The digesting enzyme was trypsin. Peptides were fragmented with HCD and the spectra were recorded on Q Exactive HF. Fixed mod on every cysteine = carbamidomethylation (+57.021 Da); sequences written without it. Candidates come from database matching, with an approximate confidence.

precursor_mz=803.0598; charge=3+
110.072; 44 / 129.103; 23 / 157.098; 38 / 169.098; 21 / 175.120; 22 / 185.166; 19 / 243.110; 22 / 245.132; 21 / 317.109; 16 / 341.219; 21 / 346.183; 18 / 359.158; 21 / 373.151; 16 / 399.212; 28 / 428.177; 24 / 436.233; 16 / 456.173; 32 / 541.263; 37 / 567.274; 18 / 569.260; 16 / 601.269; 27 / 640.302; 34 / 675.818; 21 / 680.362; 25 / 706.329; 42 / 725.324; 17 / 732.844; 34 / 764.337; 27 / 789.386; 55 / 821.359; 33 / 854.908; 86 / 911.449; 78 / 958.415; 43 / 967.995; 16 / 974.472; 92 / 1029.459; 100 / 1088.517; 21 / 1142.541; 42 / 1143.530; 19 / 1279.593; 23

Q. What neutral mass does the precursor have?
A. First m/z − 1.00728, then × 3: 2406.158 Da.

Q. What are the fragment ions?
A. 175.120 (y1 +R), 346.183 (y3 +GN), 706.329 (y6 +CTV), 821.359 (y7 +D), 958.415 (y8 +H), 1029.459 (y9 +A), 1142.541 (y10 +I), 1279.593 (y11 +H), 640.302 (y11(2+)), 675.818 (y12(2+) +A), 732.844 (y13(2+) +N), 789.386 (y14(2+) +I), 854.908 (y15(2+) +M), 911.449 (y16(2+) +L), 967.995 (y17(2+) +L), 157.098 (b2 +VG), 359.158 (b4 +SD), 456.173 (b5-NH3), 569.260 (b6-NH3), 129.103 (a2), 245.132 (LM internal), 317.109 (SDN internal), 341.219 (NLL internal), 436.233 (INAH internal), 110.072 (Imm-H)

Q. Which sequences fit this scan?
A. VGSDNLLMINAHIAHDCTVGNR (confidence 99%)

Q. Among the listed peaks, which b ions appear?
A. b2 and b4.

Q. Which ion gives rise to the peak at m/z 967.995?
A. m/z 967.995: y17(2+), the last 17 residues (LLMINAHIAHDCTVGNR), charge 2+.